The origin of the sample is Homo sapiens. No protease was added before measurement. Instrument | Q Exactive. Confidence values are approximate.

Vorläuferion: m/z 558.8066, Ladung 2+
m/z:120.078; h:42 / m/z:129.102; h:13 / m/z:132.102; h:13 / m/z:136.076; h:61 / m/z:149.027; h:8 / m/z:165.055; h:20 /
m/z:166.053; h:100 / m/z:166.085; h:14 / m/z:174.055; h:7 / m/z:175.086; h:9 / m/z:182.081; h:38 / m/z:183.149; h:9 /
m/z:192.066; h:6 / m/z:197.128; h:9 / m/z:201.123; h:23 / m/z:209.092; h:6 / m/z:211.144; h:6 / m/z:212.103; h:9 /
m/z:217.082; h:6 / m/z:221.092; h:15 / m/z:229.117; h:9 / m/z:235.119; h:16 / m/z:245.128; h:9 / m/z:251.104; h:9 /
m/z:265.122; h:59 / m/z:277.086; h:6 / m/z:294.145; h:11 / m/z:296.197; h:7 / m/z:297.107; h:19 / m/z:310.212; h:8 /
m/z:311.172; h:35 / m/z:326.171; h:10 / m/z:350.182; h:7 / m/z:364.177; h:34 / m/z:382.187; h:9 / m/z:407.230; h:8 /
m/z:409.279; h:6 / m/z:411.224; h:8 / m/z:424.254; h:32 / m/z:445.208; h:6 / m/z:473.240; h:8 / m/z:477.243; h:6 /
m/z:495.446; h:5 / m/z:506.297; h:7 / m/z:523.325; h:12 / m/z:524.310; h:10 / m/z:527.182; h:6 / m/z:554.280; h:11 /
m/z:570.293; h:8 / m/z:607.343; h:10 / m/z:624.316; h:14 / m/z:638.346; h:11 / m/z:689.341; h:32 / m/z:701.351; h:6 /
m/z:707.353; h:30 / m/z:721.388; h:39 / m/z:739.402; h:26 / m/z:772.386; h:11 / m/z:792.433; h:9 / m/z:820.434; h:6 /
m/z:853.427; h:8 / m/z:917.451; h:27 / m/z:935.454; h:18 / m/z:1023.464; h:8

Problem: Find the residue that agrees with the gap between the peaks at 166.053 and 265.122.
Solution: The observed gap, 99.069, agrees with the residue mass of valine (V), 99.068.

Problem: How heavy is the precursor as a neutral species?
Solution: Applying (m/z − 1.00728) × 2 yields 1115.599 Da.

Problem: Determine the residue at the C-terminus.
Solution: Methionine, i.e. M.

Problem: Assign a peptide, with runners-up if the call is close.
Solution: NPVIVDTIVM(ox) [very strong, 99%]

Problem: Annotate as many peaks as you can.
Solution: 166.053: y1; 201.123: y2-CH4SO; 212.103: b2; 265.122: y2; 294.145: b3-NH3; 310.212: internal PVI; 311.172: b3; 407.230: b4-NH3; 409.279: internal PVIV; 424.254: b4; 506.297: b5-NH3; 523.325: b5; 524.310: internal PVIVD; 638.346: b6; 721.388: b7-H2O; 739.402: b7

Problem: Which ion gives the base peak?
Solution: m/z 166.053 corresponds to y1, i.e. the last residue (M), charge 1+.